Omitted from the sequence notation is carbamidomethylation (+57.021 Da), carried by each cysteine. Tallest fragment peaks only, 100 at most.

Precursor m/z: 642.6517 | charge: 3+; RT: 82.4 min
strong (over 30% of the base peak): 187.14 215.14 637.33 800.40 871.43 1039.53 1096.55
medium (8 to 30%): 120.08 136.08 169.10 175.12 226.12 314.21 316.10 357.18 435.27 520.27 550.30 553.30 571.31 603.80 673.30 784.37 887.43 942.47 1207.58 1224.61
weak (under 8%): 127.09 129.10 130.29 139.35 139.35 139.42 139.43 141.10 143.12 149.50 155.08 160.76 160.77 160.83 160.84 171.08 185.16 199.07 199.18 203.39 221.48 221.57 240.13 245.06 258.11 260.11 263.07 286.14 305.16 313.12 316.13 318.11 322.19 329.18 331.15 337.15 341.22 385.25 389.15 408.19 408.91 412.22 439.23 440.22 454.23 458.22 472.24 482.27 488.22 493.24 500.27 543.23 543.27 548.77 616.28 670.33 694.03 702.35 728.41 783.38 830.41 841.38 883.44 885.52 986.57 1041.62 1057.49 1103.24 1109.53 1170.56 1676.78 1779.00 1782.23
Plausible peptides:
  TIVADAMQGPAAYSDLFR | 0.99
Modifications: none; Formula: C85H132N22O27S; Bond coverage: 16 of 17; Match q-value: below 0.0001; Source protein: E3 ubiquitin-protein ligase RNF213 (RNF213, Q63HN8); Location: 2780-2797; Taxon: Homo sapiens; Neutral mass: 1924.933 Da
Peak assignments: 120.08 (immonium F) | 127.09 (int(GP-CO)) | 136.08 (immonium Y) | 141.10 (int(PA-CO)) | 155.08 (int(GP)) | 169.10 (int(PA)) | 175.12 (y1) | 187.14 (a2) | 215.14 (b2) | 226.12 (int(GPA)) | 240.13 (int(PAA)) | 258.11 (int(ADA)) | 260.11 (int(MQ)) | 286.14 (int(VAD)) | 305.16 (y2-NH3) | 314.21 (b3) | 318.11 (int(DAM)) | 322.19 (y2) | 331.15 (int(AMQ)) | 357.18 (int(VADA)) | 385.25 (b4) | 389.15 (int(ADAM)) | 435.27 (y3) | 482.27 (b5-H2O) | 500.27 (b5) | 520.27 (y9^2) | 548.77 (y10^2) | 550.30 (y4) | 553.30 (b6-H2O) | 571.31 (b6) | 603.80 (y11-H2O^2) | 637.33 (y5) | 702.35 (b7) | 783.38 (y6-NH3) | 800.40 (y6) | 830.41 (b8) | 871.43 (y7) | 887.43 (b9) | 942.47 (y8) | 1039.53 (y9) | 1096.55 (y10) | 1109.53 (b12-NH3) | 1207.58 (y11-NH3) | 1224.61 (y11)

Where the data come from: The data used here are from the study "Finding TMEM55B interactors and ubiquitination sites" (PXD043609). Species of origin: Homo sapiens. The sample: strain: U2OS; material: cells; genotype: overexpression of TMEM55B-GFP; extract: GFP immunoprecipitation, gel bands. Digestion: trypsin. The instrument in this experiment was Orbitrap Fusion Lumos; ions were fragmented by HCD.